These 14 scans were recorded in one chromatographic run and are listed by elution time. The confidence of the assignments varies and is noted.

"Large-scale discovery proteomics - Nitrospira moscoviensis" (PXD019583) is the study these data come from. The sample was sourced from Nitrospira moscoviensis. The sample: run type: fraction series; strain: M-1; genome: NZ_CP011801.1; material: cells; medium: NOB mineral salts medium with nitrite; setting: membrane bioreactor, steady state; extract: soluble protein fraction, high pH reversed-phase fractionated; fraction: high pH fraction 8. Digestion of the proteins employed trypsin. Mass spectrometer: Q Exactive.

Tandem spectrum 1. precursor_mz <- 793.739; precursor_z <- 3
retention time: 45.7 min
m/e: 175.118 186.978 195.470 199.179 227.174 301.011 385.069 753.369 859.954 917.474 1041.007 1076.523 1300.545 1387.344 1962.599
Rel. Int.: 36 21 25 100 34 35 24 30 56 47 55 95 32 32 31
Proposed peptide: LIASC[+57.0215]DAAGARPHILFANSTHR at M+1
Reliability: tentative
Peak identities: [(175.12, "y1"), (199.18, "a2"), (227.17, "b2"), (859.95, "y16^2+"), (917.47, "y17^2+"), (1041.01, "y19^2+"), (1076.52, "y20^2+")]

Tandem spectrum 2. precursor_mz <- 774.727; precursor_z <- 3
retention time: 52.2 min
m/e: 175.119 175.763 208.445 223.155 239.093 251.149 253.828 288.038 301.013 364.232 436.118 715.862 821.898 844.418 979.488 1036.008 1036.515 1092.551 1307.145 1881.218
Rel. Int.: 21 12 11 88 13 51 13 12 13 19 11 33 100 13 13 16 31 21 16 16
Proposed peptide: HIILSDPDEQKELEDVERR at M+1
Reliability: good
Peak identities: [(175.12, "y1"), (223.16, "a2"), (251.15, "b2"), (364.23, "b3"), (715.86, "y11^2+"), (821.90, "y13^2+"), (979.49, "y16^2+"), (1036.01, "y17^2+"), (1036.52, "y17^2+ M+1"), (1092.55, "y18^2+")]

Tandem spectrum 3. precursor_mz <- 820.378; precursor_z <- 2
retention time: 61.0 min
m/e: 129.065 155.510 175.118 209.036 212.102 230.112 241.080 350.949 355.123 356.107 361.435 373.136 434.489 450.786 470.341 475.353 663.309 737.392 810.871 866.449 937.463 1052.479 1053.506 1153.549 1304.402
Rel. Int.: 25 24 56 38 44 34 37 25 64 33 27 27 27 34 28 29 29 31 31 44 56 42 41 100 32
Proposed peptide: QEDITDAESFQLSR at M+1
Reliability: good
Peak identities: [(175.12, "y1"), (230.11, "a2"), (241.08, "b2-NH3"), (355.12, "b3-H2O"), (356.11, "b3-NH3"), (373.14, "b3"), (737.39, "y6"), (810.87, "prec-H2O^2+"), (866.45, "y7"), (937.46, "y8"), (1153.55, "y10")]

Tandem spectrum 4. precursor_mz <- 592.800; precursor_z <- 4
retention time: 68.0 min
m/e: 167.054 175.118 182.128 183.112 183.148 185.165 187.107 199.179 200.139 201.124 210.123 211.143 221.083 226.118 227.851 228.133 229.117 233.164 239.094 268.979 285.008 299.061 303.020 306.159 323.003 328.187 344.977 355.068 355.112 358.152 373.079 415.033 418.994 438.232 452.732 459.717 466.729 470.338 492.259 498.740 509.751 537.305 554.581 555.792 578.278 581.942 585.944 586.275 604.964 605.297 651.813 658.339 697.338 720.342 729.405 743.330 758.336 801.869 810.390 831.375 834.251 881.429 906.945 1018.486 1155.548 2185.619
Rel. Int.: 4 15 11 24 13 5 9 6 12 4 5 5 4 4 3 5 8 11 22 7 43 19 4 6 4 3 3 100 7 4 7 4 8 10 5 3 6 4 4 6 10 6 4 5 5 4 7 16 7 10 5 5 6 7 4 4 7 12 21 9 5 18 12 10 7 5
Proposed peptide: QVLDVPLYHFHHAGGGFSVMR at M+1
Reliability: firm
Peak identities: [(175.12, "y1"), (200.14, "a2"), (210.12, "b2-H2O"), (228.13, "b2"), (306.16, "y2"), (328.19, "internal VLD"), (438.23, "b4-H2O"), (492.26, "y4"), (509.75, "y10^2+"), (537.31, "b5-H2O"), (578.28, "y11^2+"), (604.96, "y16^3+"), (605.30, "y16^3+ M+1"), (651.81, "y12^2+"), (658.34, "internal PLYHF"), (720.34, "y13^2+"), (801.87, "y14^2+"), (810.39, "y8"), (881.43, "y9"), (906.95, "y16^2+"), (1018.49, "y10"), (1155.55, "y11")]

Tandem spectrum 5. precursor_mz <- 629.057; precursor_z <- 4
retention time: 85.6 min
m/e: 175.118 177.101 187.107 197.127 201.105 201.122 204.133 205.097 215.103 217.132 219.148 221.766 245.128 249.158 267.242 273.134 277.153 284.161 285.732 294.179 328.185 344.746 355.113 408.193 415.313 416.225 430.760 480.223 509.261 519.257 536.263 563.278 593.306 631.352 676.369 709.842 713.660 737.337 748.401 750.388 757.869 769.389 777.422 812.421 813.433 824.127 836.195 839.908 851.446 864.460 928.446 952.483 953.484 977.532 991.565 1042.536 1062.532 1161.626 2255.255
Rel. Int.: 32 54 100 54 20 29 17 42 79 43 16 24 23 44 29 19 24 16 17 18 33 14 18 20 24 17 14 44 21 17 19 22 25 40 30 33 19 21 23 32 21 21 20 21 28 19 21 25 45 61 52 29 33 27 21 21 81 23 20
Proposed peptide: LYMTPMPFLNGGTHTTGSGLNFR at M+1
Reliability: good
Peak identities: [(175.12, "y1"), (249.16, "a2"), (277.15, "b2"), (408.19, "b3"), (536.26, "y10-H2O^2+"), (709.84, "y14^2+"), (737.34, "b6"), (750.39, "y7"), (757.87, "y15-NH3^2+"), (839.91, "y16^2+"), (851.45, "y8"), (952.48, "y9"), (953.48, "y9 M+1")]

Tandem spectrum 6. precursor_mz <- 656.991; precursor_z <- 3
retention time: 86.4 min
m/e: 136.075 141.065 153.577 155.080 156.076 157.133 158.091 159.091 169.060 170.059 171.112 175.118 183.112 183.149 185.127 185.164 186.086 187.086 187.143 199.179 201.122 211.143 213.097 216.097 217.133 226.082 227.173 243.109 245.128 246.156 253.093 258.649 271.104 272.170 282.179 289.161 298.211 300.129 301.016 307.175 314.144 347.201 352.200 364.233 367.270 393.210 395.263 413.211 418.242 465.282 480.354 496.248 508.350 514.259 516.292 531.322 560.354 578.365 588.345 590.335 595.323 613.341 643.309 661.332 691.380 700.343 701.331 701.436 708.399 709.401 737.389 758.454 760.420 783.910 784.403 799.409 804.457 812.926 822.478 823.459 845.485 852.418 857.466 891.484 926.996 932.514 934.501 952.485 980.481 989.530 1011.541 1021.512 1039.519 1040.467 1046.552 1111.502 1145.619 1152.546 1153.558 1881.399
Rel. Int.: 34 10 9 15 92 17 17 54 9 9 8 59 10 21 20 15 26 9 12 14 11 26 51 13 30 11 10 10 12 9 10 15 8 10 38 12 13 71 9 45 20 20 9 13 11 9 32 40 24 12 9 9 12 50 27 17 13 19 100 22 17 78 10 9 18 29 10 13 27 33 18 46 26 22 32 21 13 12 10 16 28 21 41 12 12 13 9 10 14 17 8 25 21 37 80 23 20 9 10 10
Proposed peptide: LLHTLMNESMVWTLSGH
Reliability: firm
Peak identities: [(156.08, "y1"), (159.09, "imm W"), (199.18, "a2"), (213.10, "y2"), (227.17, "b2"), (300.13, "y3"), (364.23, "b3"), (413.21, "y4"), (465.28, "b4"), (496.25, "y5-H2O"), (514.26, "y5"), (560.35, "b5-H2O"), (578.37, "b5"), (700.34, "y6"), (709.40, "b6"), (799.41, "y7"), (823.46, "b7"), (952.49, "b8"), (1021.51, "b9-H2O"), (1039.52, "b9"), (1152.55, "b10-H2O"), (1153.56, "b10-H2O M+1")]

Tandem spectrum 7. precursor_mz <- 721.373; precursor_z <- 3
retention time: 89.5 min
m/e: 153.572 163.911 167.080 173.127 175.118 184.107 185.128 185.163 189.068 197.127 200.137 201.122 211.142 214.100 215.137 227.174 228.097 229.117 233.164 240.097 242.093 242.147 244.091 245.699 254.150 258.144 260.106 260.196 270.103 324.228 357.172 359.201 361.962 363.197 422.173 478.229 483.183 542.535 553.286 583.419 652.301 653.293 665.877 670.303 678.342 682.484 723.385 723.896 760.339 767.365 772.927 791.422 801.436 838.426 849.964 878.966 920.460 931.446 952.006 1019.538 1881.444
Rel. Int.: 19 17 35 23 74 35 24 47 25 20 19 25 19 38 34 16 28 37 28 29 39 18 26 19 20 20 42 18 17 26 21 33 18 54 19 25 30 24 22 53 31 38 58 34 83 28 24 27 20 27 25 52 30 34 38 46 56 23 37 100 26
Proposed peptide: QQAGDVAISGTIVELSLDSTR at M+2
Reliability: good
Peak identities: [(175.12, "y1"), (240.10, "b2-NH3"), (244.09, "internal AGD"), (258.14, "internal ISG"), (363.20, "y3"), (478.23, "y4"), (483.18, "b5-NH3"), (652.30, "b7-H2O"), (653.29, "b7-NH3"), (670.30, "b7"), (678.34, "y6"), (791.42, "y7"), (920.46, "y8"), (1019.54, "y9")]

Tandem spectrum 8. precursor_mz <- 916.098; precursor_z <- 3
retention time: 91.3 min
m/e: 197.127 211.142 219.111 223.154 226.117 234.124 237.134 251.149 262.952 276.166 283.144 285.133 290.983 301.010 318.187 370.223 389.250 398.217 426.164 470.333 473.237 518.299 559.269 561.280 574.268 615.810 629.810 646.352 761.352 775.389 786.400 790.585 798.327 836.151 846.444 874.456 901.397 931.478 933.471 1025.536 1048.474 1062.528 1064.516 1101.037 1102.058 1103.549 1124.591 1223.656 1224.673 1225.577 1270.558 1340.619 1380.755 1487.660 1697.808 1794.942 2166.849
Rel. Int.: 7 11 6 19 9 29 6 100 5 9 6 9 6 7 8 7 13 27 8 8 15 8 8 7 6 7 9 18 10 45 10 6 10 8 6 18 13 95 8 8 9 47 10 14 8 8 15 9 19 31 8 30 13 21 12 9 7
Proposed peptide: IHFYDKDEPLFDYMGVEQEITR at M+1
Reliability: firm
Peak identities: [(211.14, "internal PL"), (223.15, "a2"), (251.15, "b2"), (276.17, "y2"), (285.13, "internal HF"), (370.22, "a3"), (389.25, "y3"), (398.22, "b3"), (426.16, "internal FYD"), (473.24, "internal PLFD"), (518.30, "y4"), (561.28, "b4"), (629.81, "b10^2+"), (646.35, "y5"), (775.39, "y6"), (786.40, "b6-H2O"), (874.46, "y7"), (931.48, "y8"), (1048.47, "b8"), (1062.53, "y9"), (1225.58, "y10"), (1340.62, "y11"), (1487.66, "y12"), (1697.81, "y14")]

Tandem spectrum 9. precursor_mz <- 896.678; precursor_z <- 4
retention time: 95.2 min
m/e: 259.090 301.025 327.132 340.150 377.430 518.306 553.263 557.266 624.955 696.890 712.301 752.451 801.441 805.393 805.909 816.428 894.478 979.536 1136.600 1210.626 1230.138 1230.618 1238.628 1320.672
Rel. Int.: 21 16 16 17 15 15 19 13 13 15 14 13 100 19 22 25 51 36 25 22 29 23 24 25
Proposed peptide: AEEETGYYYGFANEGLWPLC[+57.0215]HLAHVRPVFR at M+2
Reliability: tentative
Peak identities: [(259.09, "internal EE"), (327.13, "internal YY"), (518.31, "y4"), (801.44, "y13^2+"), (894.48, "y14^2+"), (979.54, "y16^2+"), (1136.60, "y19^2+"), (1230.14, "y21-NH3^2+"), (1238.63, "y21^2+")]

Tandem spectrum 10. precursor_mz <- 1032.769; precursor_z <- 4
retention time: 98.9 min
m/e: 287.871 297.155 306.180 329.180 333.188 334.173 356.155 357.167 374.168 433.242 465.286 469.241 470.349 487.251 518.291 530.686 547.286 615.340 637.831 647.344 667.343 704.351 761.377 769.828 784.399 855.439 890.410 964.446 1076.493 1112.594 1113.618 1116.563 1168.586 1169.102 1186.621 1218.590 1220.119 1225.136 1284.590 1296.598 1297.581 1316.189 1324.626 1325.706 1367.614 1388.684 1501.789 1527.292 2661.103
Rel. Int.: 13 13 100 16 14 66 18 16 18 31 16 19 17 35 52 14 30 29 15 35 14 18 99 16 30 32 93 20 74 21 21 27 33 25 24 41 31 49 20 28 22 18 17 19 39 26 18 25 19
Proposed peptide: TGSGALKPPGSYPAQSLAVVTTHDLPTLAGYWEGADIETR at M+1
Reliability: good
Peak identities: [(297.16, "internal PAQ"), (329.18, "internal QSL"), (356.16, "b5-H2O"), (374.17, "b5"), (469.24, "b6-H2O"), (487.25, "b6"), (518.29, "y4"), (615.34, "b7"), (704.35, "y6"), (761.38, "y7"), (890.41, "y8"), (1076.49, "y9"), (1116.56, "b12"), (1168.59, "b24^2+"), (1225.14, "b25^2+"), (1296.60, "y11"), (1367.61, "y12")]

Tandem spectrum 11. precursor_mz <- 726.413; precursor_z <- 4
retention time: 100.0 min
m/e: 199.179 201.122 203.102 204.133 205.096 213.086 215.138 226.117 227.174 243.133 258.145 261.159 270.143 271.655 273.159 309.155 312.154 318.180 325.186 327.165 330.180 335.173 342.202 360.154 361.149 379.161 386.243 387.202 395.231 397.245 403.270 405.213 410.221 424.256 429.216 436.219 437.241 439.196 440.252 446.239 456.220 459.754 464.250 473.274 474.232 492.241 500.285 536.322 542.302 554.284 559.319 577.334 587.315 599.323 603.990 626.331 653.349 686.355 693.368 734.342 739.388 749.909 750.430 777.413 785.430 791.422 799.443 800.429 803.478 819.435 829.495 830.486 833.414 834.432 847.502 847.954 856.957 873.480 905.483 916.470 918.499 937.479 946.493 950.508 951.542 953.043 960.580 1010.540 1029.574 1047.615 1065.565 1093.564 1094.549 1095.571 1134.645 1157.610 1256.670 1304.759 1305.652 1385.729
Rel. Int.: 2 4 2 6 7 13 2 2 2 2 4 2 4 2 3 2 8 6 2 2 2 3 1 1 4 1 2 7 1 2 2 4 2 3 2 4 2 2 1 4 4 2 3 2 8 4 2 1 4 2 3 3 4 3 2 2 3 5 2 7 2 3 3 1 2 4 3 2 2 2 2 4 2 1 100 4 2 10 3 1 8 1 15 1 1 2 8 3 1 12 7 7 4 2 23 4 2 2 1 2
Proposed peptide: LRPVLMTSAATVFGHLPLVLVSGPGAAAR at M+1
Reliability: tentative
Peak identities: [(271.66, "y6^2+"), (542.30, "y6"), (599.32, "y7"), (686.36, "y8"), (785.43, "y9"), (791.42, "b15^2+"), (951.54, "b9-H2O"), (953.04, "b18^2+")]

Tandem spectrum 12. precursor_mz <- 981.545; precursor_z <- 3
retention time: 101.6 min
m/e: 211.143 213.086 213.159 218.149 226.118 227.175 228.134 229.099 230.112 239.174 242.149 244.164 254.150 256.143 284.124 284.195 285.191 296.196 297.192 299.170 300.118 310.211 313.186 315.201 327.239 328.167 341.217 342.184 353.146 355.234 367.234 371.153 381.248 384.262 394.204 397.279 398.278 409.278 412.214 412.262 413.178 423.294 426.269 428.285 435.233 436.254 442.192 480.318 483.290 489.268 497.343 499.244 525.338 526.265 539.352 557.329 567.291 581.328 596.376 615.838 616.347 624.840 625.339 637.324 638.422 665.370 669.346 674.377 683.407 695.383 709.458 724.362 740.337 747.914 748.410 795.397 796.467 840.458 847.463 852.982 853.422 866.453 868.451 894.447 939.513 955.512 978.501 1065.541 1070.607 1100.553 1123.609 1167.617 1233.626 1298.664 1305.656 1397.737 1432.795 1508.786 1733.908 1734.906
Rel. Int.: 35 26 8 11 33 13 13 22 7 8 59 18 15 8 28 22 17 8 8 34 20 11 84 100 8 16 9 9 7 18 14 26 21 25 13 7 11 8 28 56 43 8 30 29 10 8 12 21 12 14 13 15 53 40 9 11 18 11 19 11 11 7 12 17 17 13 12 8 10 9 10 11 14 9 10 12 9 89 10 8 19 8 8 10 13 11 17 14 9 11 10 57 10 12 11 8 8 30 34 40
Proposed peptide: GAIAVLLASPDAKPQPLMPMVPWELPAK at M+2
Reliability: good
Peak identities: [(218.15, "y2"), (242.15, "b3"), (284.12, "internal PDA"), (284.20, "internal IAV"), (285.19, "a4"), (297.19, "y3-H2O"), (300.12, "internal SPD"), (313.19, "b4"), (315.20, "y3"), (328.17, "internal PMV"), (342.18, "internal PLM"), (355.23, "internal AIAV"), (371.15, "internal ASPD"), (397.28, "internal IAVL"), (412.21, "y7-NH3^2+"), (413.18, "internal PWE"), (428.29, "y4"), (436.25, "internal PQPL"), (497.34, "a6"), (525.34, "b6"), (526.27, "internal PWEL"), (557.33, "y5"), (567.29, "internal PQPLM"), (637.32, "internal PDAKPQ"), (638.42, "b7"), (669.35, "internal PLMPMV"), (709.46, "b8"), (740.34, "internal PMVPWE"), (840.46, "y7"), (1167.62, "y10"), (1298.66, "y11"), (1397.74, "b27^2+"), (1432.80, "b15"), (1508.79, "y13"), (1733.91, "y15"), (1734.91, "y15 M+1")]

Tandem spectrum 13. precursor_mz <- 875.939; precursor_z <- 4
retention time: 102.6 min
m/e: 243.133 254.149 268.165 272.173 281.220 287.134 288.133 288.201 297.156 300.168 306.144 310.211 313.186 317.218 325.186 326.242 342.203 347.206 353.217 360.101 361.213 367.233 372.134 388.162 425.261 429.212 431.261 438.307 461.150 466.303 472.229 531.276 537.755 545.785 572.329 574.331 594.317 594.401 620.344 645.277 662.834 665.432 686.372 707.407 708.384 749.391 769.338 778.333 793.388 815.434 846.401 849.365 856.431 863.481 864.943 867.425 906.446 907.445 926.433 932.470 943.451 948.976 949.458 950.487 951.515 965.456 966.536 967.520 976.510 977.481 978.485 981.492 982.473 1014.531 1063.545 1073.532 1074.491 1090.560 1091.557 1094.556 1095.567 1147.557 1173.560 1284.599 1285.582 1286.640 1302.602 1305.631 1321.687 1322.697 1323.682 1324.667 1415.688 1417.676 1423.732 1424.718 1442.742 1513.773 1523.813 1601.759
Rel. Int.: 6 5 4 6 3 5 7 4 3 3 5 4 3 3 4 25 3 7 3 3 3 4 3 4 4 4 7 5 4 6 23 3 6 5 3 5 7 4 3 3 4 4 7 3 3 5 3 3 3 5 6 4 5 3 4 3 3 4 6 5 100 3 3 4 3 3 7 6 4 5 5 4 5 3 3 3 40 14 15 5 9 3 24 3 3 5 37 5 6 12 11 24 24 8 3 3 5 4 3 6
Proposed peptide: AVGFTDEDLAKPIVGVANTWIEVMPC[+57.0215]NFHLR at M+1
Reliability: good
Alternative assignments: AVGFTDEDLAKPIVGVAN[+0.9840]TWIEVMPC[+57.0215]NFHLR (speculative)
Deamidation and a 13C precursor both add about 1 Da.
Peak identities under the best match: [(243.13, "internal IE"), (272.17, "internal WI-CO"), (287.13, "internal ANT"), (288.13, "internal TW"), (288.20, "y2"), (300.17, "internal WI"), (306.14, "internal GFT"), (310.21, "internal PIV"), (342.20, "internal IEV"), (360.10, "internal DED"), (367.23, "internal PIVG"), (372.13, "internal PC[+57.0215]N"), (425.26, "y3"), (429.21, "internal WIE"), (438.31, "internal KPIV"), (461.15, "internal TDED"), (466.30, "internal PIVGV"), (472.23, "y7^2+"), (537.76, "y8^2+"), (572.33, "y4"), (686.37, "y5"), (769.34, "internal PC[+57.0215]NFHL"), (846.40, "y6"), (926.43, "y7-NH3"), (943.45, "y7"), (1074.49, "y8"), (1090.56, "b21-H2O^2+"), (1147.56, "b11"), (1173.56, "y9"), (1284.60, "y10-H2O"), (1285.58, "y10-NH3"), (1302.60, "y10"), (1415.69, "y11"), (1513.77, "b15"), (1601.76, "y12")]

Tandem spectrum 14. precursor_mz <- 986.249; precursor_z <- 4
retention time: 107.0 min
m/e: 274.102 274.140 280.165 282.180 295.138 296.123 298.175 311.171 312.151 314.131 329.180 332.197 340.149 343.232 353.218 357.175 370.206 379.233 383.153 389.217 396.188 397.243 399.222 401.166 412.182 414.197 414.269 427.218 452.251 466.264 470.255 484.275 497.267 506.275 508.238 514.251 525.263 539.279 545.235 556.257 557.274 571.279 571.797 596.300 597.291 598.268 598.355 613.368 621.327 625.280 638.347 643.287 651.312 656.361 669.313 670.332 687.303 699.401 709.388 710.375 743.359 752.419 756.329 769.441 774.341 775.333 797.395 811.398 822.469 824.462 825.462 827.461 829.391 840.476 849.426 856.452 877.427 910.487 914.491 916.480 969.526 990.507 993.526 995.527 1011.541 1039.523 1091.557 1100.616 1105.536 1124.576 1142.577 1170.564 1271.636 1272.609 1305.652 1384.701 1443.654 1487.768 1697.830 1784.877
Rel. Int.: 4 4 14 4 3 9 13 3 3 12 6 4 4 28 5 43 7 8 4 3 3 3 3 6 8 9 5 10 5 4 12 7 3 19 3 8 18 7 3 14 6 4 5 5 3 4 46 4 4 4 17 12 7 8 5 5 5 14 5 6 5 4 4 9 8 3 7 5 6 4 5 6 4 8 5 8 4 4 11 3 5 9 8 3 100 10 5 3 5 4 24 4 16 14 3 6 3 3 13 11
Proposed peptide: NEILSVIAFLQQMSGEPISVSPSELEMPSQTPSAPVK at M+1
Reliability: good
Peak identities: [(274.10, "internal SGE"), (274.14, "internal SVS"), (280.17, "internal PIS-H2O"), (296.12, "internal PSE-H2O"), (298.18, "internal PIS"), (314.13, "internal PSE"), (329.18, "a3"), (332.20, "internal IAF"), (340.15, "b3-NH3"), (343.23, "y3"), (357.18, "b3"), (370.21, "internal LQQ"), (389.22, "internal FLQ"), (397.24, "y4-NH3"), (401.17, "internal SPSE"), (414.20, "internal PSQT"), (414.27, "y4"), (427.22, "internal EPIS"), (452.25, "b4-H2O"), (470.26, "b4"), (484.28, "y5-NH3"), (497.27, "y10-H2O^2+"), (506.28, "y10^2+"), (539.28, "b5-H2O"), (556.26, "internal PSELE"), (571.80, "y11^2+"), (598.36, "y6"), (638.35, "b6-H2O"), (656.36, "b6"), (687.30, "internal PSELEM"), (699.40, "y7"), (752.42, "b7-NH3"), (769.44, "b7"), (822.47, "b8-H2O"), (827.46, "y8"), (840.48, "b8"), (849.43, "y16^2+"), (914.49, "y9"), (969.53, "b9-H2O"), (993.53, "y10-H2O"), (1011.54, "y10"), (1100.62, "b10"), (1124.58, "y11-H2O"), (1142.58, "y11"), (1271.64, "y12"), (1384.70, "y13"), (1487.77, "b13"), (1697.83, "y16"), (1784.88, "y17")]